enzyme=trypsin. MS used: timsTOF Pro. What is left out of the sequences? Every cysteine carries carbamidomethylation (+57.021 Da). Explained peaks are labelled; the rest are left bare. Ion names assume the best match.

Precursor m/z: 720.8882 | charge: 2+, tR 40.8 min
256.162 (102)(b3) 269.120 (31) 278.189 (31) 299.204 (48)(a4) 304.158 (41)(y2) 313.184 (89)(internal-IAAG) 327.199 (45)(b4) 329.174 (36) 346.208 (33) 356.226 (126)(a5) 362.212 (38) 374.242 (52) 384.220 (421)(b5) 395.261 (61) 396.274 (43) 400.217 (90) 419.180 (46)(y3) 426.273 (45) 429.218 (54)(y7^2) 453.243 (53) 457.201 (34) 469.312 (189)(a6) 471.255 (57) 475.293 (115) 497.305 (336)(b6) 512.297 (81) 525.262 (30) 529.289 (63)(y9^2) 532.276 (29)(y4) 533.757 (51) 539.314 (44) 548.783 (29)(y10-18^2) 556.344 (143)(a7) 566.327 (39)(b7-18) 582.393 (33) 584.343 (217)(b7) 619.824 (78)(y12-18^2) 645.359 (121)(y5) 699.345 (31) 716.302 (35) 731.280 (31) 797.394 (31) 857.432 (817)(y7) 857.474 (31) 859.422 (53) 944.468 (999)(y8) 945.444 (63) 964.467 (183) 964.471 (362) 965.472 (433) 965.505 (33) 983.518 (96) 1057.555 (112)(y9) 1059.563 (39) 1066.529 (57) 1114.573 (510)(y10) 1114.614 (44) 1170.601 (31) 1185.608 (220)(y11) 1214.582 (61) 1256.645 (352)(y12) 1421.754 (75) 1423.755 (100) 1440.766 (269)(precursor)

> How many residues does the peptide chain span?
Residues: 14.

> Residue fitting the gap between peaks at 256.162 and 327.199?
The step is 71.037; alanine (A) has residue mass 71.037 and matches it.

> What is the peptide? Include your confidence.
1) AIAAGLSPDLLDRE (high)

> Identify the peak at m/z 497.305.
The ion observed at m/z 497.305 is b6. It represents the first 6 residues (AIAAGL), charge 1+.

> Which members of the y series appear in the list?
y2, y3, y4, y5, y7, y8, y9, y10, y11 and y12.

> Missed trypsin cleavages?
1, C-terminal to R13.

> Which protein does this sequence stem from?
Membrane-bound lytic murein transglycosylase B (CCNA_03431, A0A0H3CBK3), residues 70 to 83.